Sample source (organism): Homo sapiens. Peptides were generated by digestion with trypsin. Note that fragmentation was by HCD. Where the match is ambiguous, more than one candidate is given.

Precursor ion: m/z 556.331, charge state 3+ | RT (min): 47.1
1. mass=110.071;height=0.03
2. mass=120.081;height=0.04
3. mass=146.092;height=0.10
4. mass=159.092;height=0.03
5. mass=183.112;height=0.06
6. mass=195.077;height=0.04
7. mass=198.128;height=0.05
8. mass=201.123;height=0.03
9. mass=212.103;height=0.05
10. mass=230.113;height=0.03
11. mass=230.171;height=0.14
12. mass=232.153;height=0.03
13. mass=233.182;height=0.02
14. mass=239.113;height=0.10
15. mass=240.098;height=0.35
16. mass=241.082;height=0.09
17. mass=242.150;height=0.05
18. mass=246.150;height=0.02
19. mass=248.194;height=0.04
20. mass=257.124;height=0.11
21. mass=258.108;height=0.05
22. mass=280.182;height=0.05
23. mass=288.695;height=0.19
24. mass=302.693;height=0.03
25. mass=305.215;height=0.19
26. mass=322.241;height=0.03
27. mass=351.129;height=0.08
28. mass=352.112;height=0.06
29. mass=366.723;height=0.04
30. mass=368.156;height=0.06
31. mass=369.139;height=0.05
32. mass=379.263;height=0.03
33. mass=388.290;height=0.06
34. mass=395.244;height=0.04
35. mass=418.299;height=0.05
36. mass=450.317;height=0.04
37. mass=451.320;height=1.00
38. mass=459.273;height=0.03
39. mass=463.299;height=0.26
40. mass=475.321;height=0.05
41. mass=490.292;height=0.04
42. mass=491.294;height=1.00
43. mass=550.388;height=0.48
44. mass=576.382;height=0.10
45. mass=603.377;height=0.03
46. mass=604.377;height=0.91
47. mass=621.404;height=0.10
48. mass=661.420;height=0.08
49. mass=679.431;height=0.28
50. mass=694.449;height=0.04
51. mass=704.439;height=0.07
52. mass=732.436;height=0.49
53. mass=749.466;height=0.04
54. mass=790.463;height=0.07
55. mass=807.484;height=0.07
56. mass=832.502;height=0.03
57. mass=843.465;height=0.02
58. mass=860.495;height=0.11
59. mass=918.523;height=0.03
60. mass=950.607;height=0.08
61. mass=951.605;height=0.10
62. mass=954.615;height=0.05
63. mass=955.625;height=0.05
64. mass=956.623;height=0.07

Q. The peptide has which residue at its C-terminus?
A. Residue: lysine (K).

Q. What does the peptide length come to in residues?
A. It has 8 residues.

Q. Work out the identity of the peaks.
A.
451.320 y1
550.388 y2
679.431 y3
807.484 y4
491.294 b1
604.377 b2
732.436 b3
860.495 b4
661.420 y3-H2O
790.463 y4-NH3
395.244 y4-H2O²⁺
918.523 y5-NH3
459.273 y5-H2O²⁺
843.465 b4-NH3
463.299 a1
576.382 a2
704.439 a3
832.502 a4
230.113 QE-CO internal
240.098 QE-H2O internal
242.150 LQ internal
257.124 QQ internal
258.108 QE internal
159.092 imm. W
305.215 cleaved tag

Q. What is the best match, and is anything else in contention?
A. [TMTpro]-WLQQQEVK[TMTpro] (confidence 0.99)

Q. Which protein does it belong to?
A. Proprotein convertase subtilisin/kexin type 6 (PCSK6, P29122), residues 137 to 144.

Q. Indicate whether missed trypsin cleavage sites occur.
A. No site was missed.

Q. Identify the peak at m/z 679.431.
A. It is y3 at m/z 679.431: the last 3 residues (EVK), charge 1+.